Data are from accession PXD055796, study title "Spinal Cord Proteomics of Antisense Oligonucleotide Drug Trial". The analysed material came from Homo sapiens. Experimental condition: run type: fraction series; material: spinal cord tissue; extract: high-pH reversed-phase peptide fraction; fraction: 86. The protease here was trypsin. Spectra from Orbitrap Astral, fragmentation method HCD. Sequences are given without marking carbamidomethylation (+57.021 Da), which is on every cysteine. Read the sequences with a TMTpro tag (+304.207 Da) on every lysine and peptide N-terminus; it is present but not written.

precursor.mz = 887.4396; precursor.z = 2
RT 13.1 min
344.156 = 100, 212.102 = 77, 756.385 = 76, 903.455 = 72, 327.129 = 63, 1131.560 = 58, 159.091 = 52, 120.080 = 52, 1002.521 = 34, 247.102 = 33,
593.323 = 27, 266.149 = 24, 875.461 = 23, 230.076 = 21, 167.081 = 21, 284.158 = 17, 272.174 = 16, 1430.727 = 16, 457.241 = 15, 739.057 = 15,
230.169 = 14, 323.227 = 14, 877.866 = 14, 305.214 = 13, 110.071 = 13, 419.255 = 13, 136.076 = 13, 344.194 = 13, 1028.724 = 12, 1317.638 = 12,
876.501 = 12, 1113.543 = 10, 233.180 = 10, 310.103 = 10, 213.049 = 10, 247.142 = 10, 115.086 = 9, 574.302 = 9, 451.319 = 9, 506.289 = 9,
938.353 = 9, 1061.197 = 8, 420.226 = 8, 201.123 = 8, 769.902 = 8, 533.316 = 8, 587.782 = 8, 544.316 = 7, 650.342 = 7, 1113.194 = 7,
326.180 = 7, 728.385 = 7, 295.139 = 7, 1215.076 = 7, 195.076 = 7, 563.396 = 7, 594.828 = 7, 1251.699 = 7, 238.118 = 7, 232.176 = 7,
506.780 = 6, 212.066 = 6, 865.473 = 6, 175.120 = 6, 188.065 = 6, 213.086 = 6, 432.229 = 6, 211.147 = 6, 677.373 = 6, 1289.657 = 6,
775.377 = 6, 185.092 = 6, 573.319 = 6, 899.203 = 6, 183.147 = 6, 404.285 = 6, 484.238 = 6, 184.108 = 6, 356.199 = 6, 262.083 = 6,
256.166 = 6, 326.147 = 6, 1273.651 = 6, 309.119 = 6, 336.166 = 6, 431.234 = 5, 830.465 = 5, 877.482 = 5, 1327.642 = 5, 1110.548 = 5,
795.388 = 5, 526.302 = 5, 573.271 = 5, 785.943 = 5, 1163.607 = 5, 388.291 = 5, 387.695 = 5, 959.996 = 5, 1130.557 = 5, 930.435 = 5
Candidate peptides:
  NSSYFVEWIPNN	confident
Formula: C76[13C]7H117N17[15N]2O24; Monoisotopic mass: 1772.8694 Da; Precursor error: -2.7 ppm; Explained intensity: 58%; Bond coverage: 10 of 11; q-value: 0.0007; Observed mass: 1772.865 Da; Peptide ends: one end was not made by the enzyme
Ion assignments: 120.080: imm. F | 136.076: imm. Y | 159.091: imm. W | 184.108: int PN-CO | 212.102: int PN | 230.076: y2-NH3 | 247.102: y2 | 247.142: int FV | 305.214: tag ion | 326.147: y3-H2O | 327.129: y3-NH3 | 344.156: y3 | 419.255: b1 | 457.241: y4 | 506.289: b2 | 593.323: b3 | 728.385: a4 | 756.385: b4 | 875.461: a5 | 903.455: b5 | 1002.521: b6 | 1113.543: b7-H2O | 1131.560: b7 | 1317.638: b8 | 1430.727: b9